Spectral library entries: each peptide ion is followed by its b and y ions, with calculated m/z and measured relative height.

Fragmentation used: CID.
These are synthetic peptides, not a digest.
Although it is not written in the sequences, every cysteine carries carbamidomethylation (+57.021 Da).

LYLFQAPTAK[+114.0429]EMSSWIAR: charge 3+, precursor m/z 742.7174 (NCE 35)
246.156 30 y2
277.155 260 b2
359.240 50 y3
360.195 10 y6++
390.239 200 b3
425.716 30 y7++
537.307 70 b4
545.319 80 y4
611.306 120 y9++
624.343 40 b10++
632.352 130 y5
646.824 60 y10++
665.366 140 b5
688.864 120 b11++
697.348 40 y11++
719.383 250 y6
745.875 60 y12++
754.384 20 b12++
781.393 939 y13++
797.900 40 b13++
833.456 10 b7
841.416 20 b14++
845.422 420 y14++
850.424 160 y7
918.957 679 y15++
934.503 40 b8
975.499 999 y16++
979.467 120 y8
990.998 100 b16++
1005.540 40 b9
1026.517 40 b17++
1057.030 80 y17++
1221.604 20 y9
1292.642 10 y10
1490.742 20 y12

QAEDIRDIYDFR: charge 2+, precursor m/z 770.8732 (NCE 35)
322.187 999 y2
437.214 20 y3
549.291 270 y8++
600.278 30 y4
606.804 80 y9++
610.283 20 b10++
671.325 30 y10++
706.844 20 y11++
713.358 130 b6
828.385 110 b7
941.469 20 b8
1097.574 30 y8
1104.532 20 b9
1219.559 899 b10
1366.627 20 b11

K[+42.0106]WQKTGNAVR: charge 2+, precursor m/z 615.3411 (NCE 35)
175.119 50 y1
258.648 30 y5++
274.187 60 y2
345.224 60 y3
357.192 599 b2
357.700 100 b5++
373.219 30 y7++
437.249 20 y8++
443.233 60 b7++
459.267 60 y4
478.751 20 b8++
485.251 330 b3
516.289 500 y5
528.285 120 b9++
530.288 240 y9++
714.393 150 b5
745.432 869 y7
771.415 30 b6
873.490 999 y8
885.458 40 b7
956.495 50 b8
1055.563 150 b9
1059.569 70 y9